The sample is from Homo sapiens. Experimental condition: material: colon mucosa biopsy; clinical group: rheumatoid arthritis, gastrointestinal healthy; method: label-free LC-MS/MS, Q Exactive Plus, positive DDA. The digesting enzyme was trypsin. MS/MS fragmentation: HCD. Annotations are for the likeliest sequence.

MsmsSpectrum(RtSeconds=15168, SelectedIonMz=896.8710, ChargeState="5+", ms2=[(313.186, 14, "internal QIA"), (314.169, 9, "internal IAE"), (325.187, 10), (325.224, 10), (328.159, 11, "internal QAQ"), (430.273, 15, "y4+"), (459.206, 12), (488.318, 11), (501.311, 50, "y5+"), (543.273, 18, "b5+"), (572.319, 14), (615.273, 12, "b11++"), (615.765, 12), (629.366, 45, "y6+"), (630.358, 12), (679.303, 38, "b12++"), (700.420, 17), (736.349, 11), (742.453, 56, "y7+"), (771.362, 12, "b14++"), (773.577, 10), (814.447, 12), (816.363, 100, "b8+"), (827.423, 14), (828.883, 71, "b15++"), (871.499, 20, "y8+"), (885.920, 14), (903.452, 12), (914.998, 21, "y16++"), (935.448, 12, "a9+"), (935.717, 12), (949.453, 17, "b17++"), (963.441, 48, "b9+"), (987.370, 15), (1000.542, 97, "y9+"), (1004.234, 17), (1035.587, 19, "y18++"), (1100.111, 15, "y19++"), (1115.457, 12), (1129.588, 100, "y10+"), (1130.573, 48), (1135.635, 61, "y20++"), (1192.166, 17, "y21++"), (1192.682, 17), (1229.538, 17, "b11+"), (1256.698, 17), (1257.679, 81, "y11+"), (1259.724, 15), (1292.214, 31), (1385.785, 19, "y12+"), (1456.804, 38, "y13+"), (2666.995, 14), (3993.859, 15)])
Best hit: KLEGDASDFHEQIADLQAQIAELKMQLAKKEEELQAALAR isolated at M+1, probability 65% / KLEGDASDFHEQIADLQAQ[Deamidated]IAELKMQLAKKEEELQAALAR, probability 25%
Either deamidation, or the instrument picked a heavier isotope.
Precursor neutral mass: 4479.319 Da (M+1 peak)